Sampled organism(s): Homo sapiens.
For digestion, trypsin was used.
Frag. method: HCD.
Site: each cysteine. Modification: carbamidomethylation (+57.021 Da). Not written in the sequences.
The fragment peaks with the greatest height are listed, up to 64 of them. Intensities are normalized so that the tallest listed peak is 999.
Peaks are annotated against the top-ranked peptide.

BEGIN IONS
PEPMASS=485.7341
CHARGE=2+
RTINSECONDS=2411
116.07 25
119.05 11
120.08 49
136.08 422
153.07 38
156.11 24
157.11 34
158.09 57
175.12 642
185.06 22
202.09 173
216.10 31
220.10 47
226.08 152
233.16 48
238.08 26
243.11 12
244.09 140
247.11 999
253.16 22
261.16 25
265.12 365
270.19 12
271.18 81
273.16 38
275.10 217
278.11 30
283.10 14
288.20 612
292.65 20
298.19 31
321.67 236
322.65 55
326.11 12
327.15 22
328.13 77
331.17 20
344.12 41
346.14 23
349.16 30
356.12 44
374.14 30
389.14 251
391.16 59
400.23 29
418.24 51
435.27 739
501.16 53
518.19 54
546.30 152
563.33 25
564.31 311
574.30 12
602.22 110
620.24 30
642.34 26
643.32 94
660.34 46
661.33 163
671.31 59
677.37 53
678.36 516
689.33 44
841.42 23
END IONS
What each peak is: 435.27 y3, 175.12 y1, 288.20 y2, 678.36 y5, 136.08 Y immonium, 265.12 a2, 564.31 y4, 389.14 b3-H2O, 275.10 b2-H2O, 661.33 y5-NH3, 546.30 y4-H2O, 244.09 internal-NQ(+0.98), 271.18 y2-NH3, 391.16 internal-NQ(+0.98)F, 158.09 y1-NH3, 518.19 b4-H2O, 418.24 y3-NH3, 120.08 F immonium, 233.16 internal-FL-CO, 157.11 y1-H2O, 216.10 internal-NQ(+0.98)-CO, 278.11 internal-YN, 261.16 internal-FL, 841.42 y6, 331.17 y5-NH3++, 270.19 y2-H2O
Proposed peptide: EYNQ(+0.98)FLR 98%
Modified residues: deamidation on Q4
Molecular formula: C44H63N11O14
Calculated mass: 969.4556 Da
Precursor mass error: -2.0 ppm
Share of listed intensity explained: 65%
Protein: Centrosome and spindle pole-associated protein 1 (CSPP1, Q1MSJ5)
Protein positions: 182-188
Species: Homo sapiens
Observed mass: 969.454 Da
Order taken from the database: none